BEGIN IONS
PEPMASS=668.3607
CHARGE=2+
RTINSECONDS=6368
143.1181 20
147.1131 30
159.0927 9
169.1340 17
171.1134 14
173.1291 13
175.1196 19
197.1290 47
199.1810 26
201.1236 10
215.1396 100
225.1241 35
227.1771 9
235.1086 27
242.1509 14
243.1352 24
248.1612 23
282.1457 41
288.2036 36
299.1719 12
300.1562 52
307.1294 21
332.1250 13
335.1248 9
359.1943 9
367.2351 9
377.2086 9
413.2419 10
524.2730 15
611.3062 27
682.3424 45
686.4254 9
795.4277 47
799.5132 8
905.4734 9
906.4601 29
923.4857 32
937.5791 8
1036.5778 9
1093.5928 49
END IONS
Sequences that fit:
* [Acetyl]-SLGLQLASFETK	80%
* other	20%
Neutral mass: 1334.707 Da
Fragment matches:
215.1396: a2
300.1562: b3
1093.5928: y10
795.4277: y7
682.3424: y6
282.1457: b3-H2O
225.1241: b2-H2O
923.4857: y8
147.1131: y1
906.4601: y8-NH3
235.1086: internal SF
611.3062: y5
243.1352: b2
248.1612: y2
143.1181: internal LG-CO
524.2730: y4
171.1134: internal LG
242.1509: internal LQ
299.1719: internal GLQ
413.2419: b4
1036.5778: y9
905.4734: y8-H2O
377.2086: y3
359.1943: y3-H2O

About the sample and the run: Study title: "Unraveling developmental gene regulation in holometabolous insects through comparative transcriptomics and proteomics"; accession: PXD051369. The sample comes from Bombyx mori. Sample details: material: whole animal; time: pupa, day 3 post-pupation; stage: pupa. The peptides result from digestion with trypsin. Run on Orbitrap Exploris 480, fragmented with HCD.